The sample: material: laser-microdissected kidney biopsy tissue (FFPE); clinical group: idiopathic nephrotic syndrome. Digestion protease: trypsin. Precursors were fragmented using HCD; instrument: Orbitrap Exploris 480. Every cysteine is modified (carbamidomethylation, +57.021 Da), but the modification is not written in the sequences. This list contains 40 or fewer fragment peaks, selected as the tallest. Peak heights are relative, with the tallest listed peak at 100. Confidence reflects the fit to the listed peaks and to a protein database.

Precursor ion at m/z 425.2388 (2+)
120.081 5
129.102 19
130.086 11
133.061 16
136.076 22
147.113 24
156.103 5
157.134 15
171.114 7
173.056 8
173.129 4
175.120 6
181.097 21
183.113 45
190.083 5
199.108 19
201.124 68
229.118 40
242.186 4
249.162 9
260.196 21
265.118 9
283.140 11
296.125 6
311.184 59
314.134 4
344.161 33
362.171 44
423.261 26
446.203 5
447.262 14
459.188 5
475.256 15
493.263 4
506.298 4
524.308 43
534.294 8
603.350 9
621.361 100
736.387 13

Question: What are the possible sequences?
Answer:
1. LDPTYLK (99%)

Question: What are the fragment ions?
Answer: {"y1-H2O": 129.10, "y1-NH3": 130.09, "imm Y": 136.08, "y1": 147.11, "int. PT-CO": 171.11, "int. PT-H2O": 181.10, "int. PT": 199.11, "a2": 201.12, "b2": 229.12, "y2-H2O": 242.19, "y2": 260.20, "int. TY": 265.12, "int. DPT-H2O": 296.13, "y5 2+": 311.18, "int. DPT": 314.13, "int. PTY-H2O": 344.16, "int. PTY": 362.17, "y3": 423.26, "int. PTYL": 475.26, "y4-H2O": 506.30, "y4": 524.31, "y5-H2O": 603.35, "y5": 621.36, "y6": 736.39}